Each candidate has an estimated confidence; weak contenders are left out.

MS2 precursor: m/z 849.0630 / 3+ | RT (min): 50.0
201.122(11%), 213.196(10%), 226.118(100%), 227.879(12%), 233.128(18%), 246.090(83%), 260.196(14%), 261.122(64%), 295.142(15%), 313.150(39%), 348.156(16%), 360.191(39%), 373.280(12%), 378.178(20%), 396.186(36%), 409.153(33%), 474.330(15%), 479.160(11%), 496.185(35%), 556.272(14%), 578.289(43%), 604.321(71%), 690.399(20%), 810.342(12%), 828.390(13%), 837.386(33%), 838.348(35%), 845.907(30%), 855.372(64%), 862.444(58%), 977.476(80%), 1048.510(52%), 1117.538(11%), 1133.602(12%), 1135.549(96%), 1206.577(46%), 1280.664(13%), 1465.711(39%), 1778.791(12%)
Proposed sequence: MNYSPYVPQSTAASADGDESTILK (prob. 99%)
Modified residues: none
Share of listed intensity explained: 80%
From protein: COPII coat assembly protein SEC16 (SEC16, P48415)
Protein positions: 1862-1885
Species: Saccharomyces cerevisiae
Stretches of unproven order: M1-N2, P5-V7, P8-Q9, S10-A12, G17-D18, E19-S20, L23-K24
Peak assignments:
- 260.196: y2
- 373.280: y3
- 474.330: y4
- 690.399: y6
- 862.444: y8
- 977.476: y9
- 1048.510: y10
- 1135.549: y11
- 1206.577: y12
- 1465.711: y15
- 845.907: y17(2+)
- 246.090: b2
- 409.153: b3
- 496.185: b4
- 855.372: b7
- 1117.538: y11-18
- 837.386: y17-17(2+)
- 479.160: b4-17
- 838.348: b7-17
- 226.118: int. PQ
- 233.128: int. PY-28
- 261.122: int. PY
- 295.142: int. PQS-18
- 313.150: int. PQS
- 348.156: int. YSP
- 360.191: int. PYV
- 556.272: int. PQSTAA

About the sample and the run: Species: Saccharomyces cerevisiae. Recorded for this sample: strain: BY4741; material: cells; genotype: ARD1-protein A tagged; treatment: bait Ard1p (NatA); extract: IgG affinity purification of translating ribosomes (sel-TRAP). The digestion used trypsin. Recorded with HCD fragmentation (instrument: Q Exactive).